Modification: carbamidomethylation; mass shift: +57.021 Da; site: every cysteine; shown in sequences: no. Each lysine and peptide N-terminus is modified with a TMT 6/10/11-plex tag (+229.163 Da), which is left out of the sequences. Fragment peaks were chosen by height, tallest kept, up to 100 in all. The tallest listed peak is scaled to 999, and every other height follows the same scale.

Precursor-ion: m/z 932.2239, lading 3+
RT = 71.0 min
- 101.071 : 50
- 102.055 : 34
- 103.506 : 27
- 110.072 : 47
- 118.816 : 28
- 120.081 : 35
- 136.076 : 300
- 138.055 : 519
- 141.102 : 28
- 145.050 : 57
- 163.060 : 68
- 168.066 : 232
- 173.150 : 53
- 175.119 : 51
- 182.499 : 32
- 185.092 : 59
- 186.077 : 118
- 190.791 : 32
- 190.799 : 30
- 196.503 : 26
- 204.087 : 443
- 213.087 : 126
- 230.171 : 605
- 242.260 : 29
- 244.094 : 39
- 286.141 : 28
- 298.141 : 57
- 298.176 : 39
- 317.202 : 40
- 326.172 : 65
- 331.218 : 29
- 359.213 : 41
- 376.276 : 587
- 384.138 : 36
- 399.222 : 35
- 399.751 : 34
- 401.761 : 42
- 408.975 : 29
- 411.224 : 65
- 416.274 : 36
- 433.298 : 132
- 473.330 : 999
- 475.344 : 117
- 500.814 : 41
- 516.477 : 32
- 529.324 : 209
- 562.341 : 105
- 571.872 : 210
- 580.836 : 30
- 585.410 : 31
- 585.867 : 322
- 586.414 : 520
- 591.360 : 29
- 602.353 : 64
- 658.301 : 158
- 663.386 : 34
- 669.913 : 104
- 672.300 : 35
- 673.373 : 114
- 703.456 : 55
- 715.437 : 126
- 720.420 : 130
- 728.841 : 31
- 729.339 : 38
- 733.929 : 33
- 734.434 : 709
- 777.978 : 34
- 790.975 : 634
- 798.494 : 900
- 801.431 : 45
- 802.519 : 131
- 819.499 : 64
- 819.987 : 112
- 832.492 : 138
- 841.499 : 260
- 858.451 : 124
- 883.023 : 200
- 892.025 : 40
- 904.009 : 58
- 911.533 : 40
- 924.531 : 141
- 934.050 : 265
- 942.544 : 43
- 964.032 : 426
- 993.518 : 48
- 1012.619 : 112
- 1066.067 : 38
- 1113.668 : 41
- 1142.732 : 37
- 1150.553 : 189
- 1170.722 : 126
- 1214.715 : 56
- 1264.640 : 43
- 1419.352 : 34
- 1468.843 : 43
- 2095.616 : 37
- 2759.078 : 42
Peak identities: 101.071: immonium Q, 102.055: immonium E, 185.092: int. PD-CO, 213.087: int. PD, 230.171: tag ion, 298.141: int. PAE, 326.172: int. LPD, 376.276: y1, 399.751: y5^2+, 401.761: b3^2+, 411.224: int. LPAE, 473.330: y2, 500.814: b5^2+, 529.324: b6^2+, 585.867: b7^2+, 586.414: y3, 669.913: b9^2+, 720.420: y11-NH3^2+, 734.434: b10^2+, 790.975: b11^2+, 798.494: y5, 802.519: b3, 832.492: b12-H2O^2+, 841.499: b12^2+, 883.023: b13-H2O^2+, 892.025: b13^2+, 942.544: b14^2+, 1012.619: y7, 1113.668: y8, 1142.732: a7, 1170.722: b7, 1214.715: y9
Best match: QSKPTGLPAEITTTLPDLPK
Match probability: 98%
Modifications: only the fixed ones | Molecular formula: C118[13C]12H219N26[15N]3O37 | Backbone bonds with an ion: 14 of 19 | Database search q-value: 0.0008 | Protein: Receptor-type tyrosine-protein phosphatase C (ptprc, I3JV28)

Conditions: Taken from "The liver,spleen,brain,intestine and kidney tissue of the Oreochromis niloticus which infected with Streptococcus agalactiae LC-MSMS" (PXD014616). The sample was taken from Oreochromis niloticus niloticus. Sample conditions: fraction: 5. The protease here was trypsin. Spectra were acquired by HCD fragmentation; the instrument was Q Exactive.